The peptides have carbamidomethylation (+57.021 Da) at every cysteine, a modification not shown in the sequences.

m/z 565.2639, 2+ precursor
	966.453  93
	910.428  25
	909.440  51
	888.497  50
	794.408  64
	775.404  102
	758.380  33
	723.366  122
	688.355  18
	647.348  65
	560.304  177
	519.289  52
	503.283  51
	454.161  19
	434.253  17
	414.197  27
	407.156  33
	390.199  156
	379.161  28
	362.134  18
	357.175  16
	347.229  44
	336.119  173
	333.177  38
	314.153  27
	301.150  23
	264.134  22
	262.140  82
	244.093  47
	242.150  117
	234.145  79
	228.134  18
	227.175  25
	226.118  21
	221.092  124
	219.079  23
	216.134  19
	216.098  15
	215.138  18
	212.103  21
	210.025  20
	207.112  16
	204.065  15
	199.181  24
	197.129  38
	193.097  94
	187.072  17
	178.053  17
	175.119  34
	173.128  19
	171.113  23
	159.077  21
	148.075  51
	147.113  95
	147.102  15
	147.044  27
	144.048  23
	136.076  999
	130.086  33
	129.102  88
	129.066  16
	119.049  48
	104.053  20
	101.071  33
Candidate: YGDAYGLGADK
Confidence: secure, 99%
Elemental formula: C50H72N12O18 | Monoisotopic mass: 1128.5088 Da | Precursor mass error: +4.0 ppm | Matched intensity: 71% | Precursor neutral mass: 1128.513 Da | Order not shown by the fragments: none
Fragment annotation:
y(1)+	147.11
y(2)+	262.14
y(3)+	333.18
y(4)+	390.20
y(5)+	503.28
y(6)+	560.30
y(7)+	723.37
y(8)+	794.41
y(9)+	909.44
y(10)+	966.45
b(2)+	221.09
b(3)+	336.12
b(4)+	407.16
y(1)-H2O+	129.10
y(1)-NH3+	130.09
a(2)+	193.10
a(4)+	379.16
internal GA-CO	101.07
internal GA	129.07
internal DA-CO	159.08
internal GL	171.11
internal DA	187.07
internal GLG	228.13
internal LGA	242.15
internal GDA	244.09
internal LGAD	357.18
imm. Y	136.08

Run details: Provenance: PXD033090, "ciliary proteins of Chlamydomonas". The material is from Chlamydomonas reinhardtii. Experimental condition: strain: 21gr (CC-1690, mt+); genotype: wild type; material: cilia. Proteolytic enzyme: trypsin. Instrument = Q Exactive HF; fragmentation = HCD.